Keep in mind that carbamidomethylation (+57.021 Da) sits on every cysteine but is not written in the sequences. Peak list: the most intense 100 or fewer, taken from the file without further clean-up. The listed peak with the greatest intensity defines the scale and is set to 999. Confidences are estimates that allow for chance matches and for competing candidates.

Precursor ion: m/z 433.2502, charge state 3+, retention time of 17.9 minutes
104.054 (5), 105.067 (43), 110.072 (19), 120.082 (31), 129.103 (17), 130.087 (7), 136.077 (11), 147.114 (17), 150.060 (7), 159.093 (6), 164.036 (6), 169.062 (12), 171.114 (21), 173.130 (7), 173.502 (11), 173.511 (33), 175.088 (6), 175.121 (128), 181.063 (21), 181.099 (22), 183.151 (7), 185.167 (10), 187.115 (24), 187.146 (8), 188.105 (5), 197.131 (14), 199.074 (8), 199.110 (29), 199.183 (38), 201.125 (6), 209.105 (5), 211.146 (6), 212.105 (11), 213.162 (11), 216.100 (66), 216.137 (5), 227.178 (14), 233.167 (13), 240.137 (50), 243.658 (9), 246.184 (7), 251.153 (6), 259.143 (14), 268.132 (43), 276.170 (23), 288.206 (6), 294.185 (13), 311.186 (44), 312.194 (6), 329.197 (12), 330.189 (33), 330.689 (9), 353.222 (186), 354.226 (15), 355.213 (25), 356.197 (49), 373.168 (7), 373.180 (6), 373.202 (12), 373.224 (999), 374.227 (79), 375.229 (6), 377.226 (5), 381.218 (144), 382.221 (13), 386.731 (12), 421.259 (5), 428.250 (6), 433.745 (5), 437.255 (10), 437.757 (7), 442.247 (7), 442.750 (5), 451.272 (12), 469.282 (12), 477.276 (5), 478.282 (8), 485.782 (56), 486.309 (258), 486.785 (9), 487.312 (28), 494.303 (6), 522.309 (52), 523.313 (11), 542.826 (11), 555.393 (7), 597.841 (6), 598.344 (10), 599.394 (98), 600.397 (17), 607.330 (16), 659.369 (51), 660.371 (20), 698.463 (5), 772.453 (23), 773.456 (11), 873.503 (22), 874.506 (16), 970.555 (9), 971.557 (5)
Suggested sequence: VPLDLTAARN[Deamidated]AR, toss-up
Precursor neutral mass: 1296.729 Da
Interpreted peaks:
* 175.121 = y1 +R
* 181.099 = y3 2+ +N[Deamidated]A
* 659.369 = y6 +AAR
* 330.189 = y6 2+
* 873.503 = y8 +LT
* 437.255 = y8 2+
* 197.131 = b2 +VP
* 469.282 = b9 2+
* 428.250 = y8-H2O 2+
* 330.689 = y6 2+ isotope
* 437.757 = y8 2+ isotope
* 660.371 = y6 isotope
* 874.506 = y8 isotope

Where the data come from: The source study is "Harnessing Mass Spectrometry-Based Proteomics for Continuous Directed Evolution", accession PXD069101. Sample: Saccharomyces cerevisiae. Sample details: method: nano C18 LC, Orbitrap Fusion DDA, label-free. Proteins were digested with trypsin. The fragmentation method was HCD.